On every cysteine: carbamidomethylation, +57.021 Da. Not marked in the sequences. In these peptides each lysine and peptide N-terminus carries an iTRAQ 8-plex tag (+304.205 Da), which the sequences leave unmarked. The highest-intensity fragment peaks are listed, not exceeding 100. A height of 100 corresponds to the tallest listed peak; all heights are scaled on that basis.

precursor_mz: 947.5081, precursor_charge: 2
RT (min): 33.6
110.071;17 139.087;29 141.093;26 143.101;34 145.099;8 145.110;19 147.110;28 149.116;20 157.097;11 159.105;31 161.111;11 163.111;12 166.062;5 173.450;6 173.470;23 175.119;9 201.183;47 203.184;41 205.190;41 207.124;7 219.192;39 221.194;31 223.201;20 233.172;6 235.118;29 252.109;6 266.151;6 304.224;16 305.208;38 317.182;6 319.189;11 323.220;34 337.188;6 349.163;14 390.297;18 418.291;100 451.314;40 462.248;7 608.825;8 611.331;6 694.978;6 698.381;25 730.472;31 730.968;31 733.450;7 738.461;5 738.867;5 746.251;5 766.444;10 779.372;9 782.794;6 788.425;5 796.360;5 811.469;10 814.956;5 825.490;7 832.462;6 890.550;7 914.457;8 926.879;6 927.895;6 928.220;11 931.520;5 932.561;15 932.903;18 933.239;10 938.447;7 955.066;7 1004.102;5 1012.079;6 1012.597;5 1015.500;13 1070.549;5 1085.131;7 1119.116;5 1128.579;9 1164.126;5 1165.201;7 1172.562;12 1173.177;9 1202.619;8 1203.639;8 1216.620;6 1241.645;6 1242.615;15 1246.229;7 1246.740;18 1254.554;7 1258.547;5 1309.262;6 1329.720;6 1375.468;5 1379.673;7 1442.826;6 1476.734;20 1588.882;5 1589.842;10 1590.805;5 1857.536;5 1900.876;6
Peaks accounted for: 110.071 [imm H], 305.208 [intact tag], 390.297 [a1], 418.291 [b1], 451.314 [y1], 698.381 [y3], 738.867 [y10++], 766.444 [b4], 796.360 [y4-NH3], 914.457 [y5], 1015.500 [y6], 1128.579 [y7], 1242.615 [y8], 1379.673 [y9], 1476.734 [y10]
Candidate sequences:
1) LPHNLTTDSCK, 0.99
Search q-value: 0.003; Precursor neutral mass: 1893.002 Da; Cleavage: one end was not made by the enzyme; Residues the ladder does not order: T7-D8, S9-C10

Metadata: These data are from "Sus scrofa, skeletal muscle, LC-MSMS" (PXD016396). Sample species: Sus scrofa domesticus. Recorded for this sample: run type: fraction series; strain: Duroc x Landrace x Large White crossbred; material: longissimus dorsi skeletal muscle; multiplexed diets: control (1.31% lysine), lysine deficiency (0.83% lysine), lysine rescue, pooled reference; fraction: 14. Protease for the digest: trypsin. The mass spectrometer used was Orbitrap Fusion, with HCD as the fragmentation method.